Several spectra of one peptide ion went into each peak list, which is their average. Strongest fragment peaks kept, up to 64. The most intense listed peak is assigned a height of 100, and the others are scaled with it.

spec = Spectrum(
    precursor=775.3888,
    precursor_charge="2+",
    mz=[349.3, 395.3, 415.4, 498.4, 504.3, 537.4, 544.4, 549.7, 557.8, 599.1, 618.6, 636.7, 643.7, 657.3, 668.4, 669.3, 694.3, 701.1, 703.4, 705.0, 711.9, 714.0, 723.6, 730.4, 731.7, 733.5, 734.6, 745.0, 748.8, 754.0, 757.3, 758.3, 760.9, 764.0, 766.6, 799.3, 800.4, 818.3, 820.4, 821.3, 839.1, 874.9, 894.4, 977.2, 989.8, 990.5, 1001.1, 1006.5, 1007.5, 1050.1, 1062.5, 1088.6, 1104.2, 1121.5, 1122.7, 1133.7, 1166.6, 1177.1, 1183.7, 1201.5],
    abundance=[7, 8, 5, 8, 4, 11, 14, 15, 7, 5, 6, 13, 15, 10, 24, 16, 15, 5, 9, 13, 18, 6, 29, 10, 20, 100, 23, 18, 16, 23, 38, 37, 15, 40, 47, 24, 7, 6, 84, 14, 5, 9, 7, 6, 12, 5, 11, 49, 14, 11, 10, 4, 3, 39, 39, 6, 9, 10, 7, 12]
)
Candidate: ITTIDGESPSSISSR, near certain
Elemental formula: C63H108N18O27
Explained intensity: 46%
Source protein: Protein pob1 (pob1, O74653)
Residues the ladder does not order: I1-T2, T3-I4, G6-E7, P9-S11, S13-R15
Fragment ions: {"y3": 349.3, "y7": 733.5, "y8": 820.4, "y10": 1006.5, "y11": 1121.5, "y13²⁺": 668.4, "b5": 544.4, "b7": 730.4, "b11": 1088.6, "b12": 1201.5, "b8-H2O": 799.3, "b12-H2O": 1183.7, "parent-H2O²⁺": 766.6, "y7 13C": 734.6, "b8-H2O 13C": 800.4, "y8 13C": 821.3, "y10 13C": 1007.5}

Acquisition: Organism of origin: Schizosaccharomyces pombe. Method used for fragmentation: CID. MS2 resolution: low (0.5 m/z tolerance).